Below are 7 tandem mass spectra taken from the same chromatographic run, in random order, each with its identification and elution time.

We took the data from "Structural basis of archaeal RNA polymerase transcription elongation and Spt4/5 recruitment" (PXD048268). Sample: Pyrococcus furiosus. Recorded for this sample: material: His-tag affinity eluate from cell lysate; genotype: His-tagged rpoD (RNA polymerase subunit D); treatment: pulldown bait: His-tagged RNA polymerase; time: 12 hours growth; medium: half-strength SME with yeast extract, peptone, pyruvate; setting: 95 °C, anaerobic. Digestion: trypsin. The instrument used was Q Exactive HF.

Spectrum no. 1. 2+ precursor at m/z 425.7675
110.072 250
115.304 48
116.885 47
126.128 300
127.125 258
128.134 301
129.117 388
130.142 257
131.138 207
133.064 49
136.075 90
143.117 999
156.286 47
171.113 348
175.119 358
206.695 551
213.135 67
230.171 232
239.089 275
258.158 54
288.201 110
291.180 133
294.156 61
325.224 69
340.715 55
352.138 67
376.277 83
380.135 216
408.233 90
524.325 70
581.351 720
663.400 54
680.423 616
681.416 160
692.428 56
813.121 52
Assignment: GIVGVHIR - 99%
Explained peaks: {"143.12": "a2", "581.35": "y5", "680.42": "y6", "175.12": "y1", "171.11": "b2", "110.07": "H immonium", "291.18": "y5++", "288.20": "y2", "408.23": "y3-NH3", "524.33": "y4", "294.16": "int. GVH", "340.72": "y6++", "663.40": "y6-NH3"}
RT: 23.3 min

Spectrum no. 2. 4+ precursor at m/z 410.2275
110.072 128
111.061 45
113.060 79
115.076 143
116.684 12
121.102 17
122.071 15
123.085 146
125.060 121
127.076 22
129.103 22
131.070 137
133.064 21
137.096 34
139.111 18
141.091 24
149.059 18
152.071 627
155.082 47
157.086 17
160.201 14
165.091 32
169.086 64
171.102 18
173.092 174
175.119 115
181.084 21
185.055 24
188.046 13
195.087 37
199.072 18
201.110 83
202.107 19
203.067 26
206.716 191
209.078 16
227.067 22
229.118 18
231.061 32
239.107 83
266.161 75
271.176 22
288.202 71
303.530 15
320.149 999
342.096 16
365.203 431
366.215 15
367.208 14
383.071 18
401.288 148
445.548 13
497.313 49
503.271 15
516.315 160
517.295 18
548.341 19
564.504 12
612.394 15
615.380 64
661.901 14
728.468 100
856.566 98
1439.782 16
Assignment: AEDDLTHKLVDIIR - 99%
Explained peaks: {"173.09": "a2", "516.32": "y4", "401.29": "y3", "110.07": "H immonium", "175.12": "y1", "728.47": "y6", "856.57": "y7", "288.20": "y2", "615.38": "y5", "497.31": "y8++", "271.18": "y2-NH3", "367.21": "int. THK", "661.90": "y11++"}
RT: 38.4 min

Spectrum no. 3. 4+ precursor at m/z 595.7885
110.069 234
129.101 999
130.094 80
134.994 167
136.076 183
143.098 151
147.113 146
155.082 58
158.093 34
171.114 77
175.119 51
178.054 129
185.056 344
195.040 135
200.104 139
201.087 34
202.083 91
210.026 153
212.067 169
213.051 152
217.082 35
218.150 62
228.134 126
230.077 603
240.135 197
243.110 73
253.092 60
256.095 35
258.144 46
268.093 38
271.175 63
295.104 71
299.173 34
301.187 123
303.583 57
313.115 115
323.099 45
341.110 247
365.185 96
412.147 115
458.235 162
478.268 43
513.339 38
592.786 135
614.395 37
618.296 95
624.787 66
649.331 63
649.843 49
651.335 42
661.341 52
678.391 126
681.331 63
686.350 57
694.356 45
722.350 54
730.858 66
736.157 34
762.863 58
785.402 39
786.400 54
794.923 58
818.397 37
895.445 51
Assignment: DNAGAVAEKYLGM(ox)DNHTVIM(ox)AK - 99%
Explained peaks: {"129.10": "y1-H2O", "230.08": "b2", "341.11": "b4-NH3", "136.08": "Y immonium", "212.07": "b2-H2O", "213.05": "b2-NH3", "147.11": "y1", "200.10": "int. AGA", "592.79": "y11-CH4SO++", "678.39": "y6", "228.13": "int. GAV", "301.19": "y3-CH4SO", "412.15": "b5-NH3", "365.19": "y3", "618.30": "y16+++", "202.08": "a2", "243.11": "int. NAG", "730.86": "y13-CH4SO++", "624.79": "y11++", "681.33": "y12++", "649.33": "y12-CH4SO++", "218.15": "y2", "762.86": "y13++", "478.27": "y4", "513.34": "y5-CH4SO", "818.40": "y14-NH3++", "299.17": "int. AGAV"}
RT: 30.8 min

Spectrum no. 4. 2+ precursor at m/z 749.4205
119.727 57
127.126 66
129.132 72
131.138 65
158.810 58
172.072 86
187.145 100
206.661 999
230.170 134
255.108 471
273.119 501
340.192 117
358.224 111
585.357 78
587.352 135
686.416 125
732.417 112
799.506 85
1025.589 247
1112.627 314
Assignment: GNTISPEIVQVNVK - 99%
Explained peaks: {"273.12": "b3", "255.11": "b3-H2O", "1112.63": "y10", "1025.59": "y9", "587.35": "y5", "686.42": "y6", "172.07": "b2", "799.51": "y7"}
RT: 33.6 min

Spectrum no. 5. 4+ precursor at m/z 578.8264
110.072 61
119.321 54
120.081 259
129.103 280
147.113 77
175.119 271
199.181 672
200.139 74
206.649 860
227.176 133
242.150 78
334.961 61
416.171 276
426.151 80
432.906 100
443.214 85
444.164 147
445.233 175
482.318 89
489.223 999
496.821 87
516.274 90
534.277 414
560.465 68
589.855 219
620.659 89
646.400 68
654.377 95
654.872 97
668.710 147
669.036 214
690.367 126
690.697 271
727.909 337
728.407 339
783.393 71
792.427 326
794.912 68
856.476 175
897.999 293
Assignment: IIQVM(ox)KEFEGEIIQRPPLR - 99%
Explained peaks: {"199.18": "a2", "728.41": "y12++ iso1", "727.91": "y12++", "792.43": "y13++", "175.12": "y1", "120.08": "F immonium", "589.86": "y10++", "856.48": "y14++", "227.18": "b2", "654.38": "y11++", "482.32": "y4", "496.82": "y8++"}
RT: 35.3 min

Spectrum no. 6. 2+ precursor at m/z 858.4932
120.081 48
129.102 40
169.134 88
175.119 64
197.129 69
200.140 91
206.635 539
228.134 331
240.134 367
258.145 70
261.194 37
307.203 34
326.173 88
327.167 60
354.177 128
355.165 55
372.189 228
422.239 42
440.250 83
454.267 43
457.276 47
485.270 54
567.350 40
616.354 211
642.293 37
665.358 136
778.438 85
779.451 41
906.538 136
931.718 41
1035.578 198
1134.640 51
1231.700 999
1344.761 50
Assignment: GSLNLPVEKIFTLER - 99%
Explained peaks: {"1231.70": "y10", "240.13": "b3-H2O", "228.13": "int. LN", "372.19": "b4", "616.35": "y10++", "1035.58": "y8", "665.36": "y5", "906.54": "y7", "354.18": "b4-H2O", "200.14": "int. LN-CO", "169.13": "int. PV-CO", "326.17": "int. PVE", "778.44": "y6", "258.15": "b3", "197.13": "int. PV", "175.12": "y1", "355.17": "b4-NH3", "485.27": "b5", "1134.64": "y9", "120.08": "F immonium", "457.28": "a5", "454.27": "int. PVEK", "567.35": "int. PVEKI"}
RT: 45.8 min

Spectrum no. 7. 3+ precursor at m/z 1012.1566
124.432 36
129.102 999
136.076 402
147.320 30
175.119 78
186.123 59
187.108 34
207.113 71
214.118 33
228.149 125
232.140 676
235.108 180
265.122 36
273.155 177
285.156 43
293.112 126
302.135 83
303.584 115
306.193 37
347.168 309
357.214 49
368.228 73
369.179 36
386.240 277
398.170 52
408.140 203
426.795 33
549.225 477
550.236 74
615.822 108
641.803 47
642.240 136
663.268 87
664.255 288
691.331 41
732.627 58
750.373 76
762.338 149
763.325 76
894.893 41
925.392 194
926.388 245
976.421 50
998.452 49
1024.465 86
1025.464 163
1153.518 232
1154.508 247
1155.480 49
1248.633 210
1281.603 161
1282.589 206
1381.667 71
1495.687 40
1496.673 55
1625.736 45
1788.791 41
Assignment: SGKISDVINVAYYEDVKEVYVNSDDGR - 90%
Explained peaks: {"232.14": "y2", "549.23": "y5", "136.08": "Y immonium", "347.17": "y3", "386.24": "b4", "1153.52": "y10", "408.14": "int. YED", "925.39": "y8", "235.11": "int. AY", "273.16": "b3", "1281.60": "y11", "762.34": "y7", "293.11": "int. YE", "615.82": "b12-NH3++", "663.27": "y6", "1024.47": "y9", "302.14": "int. SDV", "175.12": "y1", "368.23": "b4-H2O", "1381.67": "y24++", "207.11": "int. AY-CO", "186.12": "int. GK", "398.17": "int. AYY", "357.21": "int. VKE", "285.16": "int. NVA", "1495.69": "y13", "214.12": "int. NV"}
RT: 40.5 min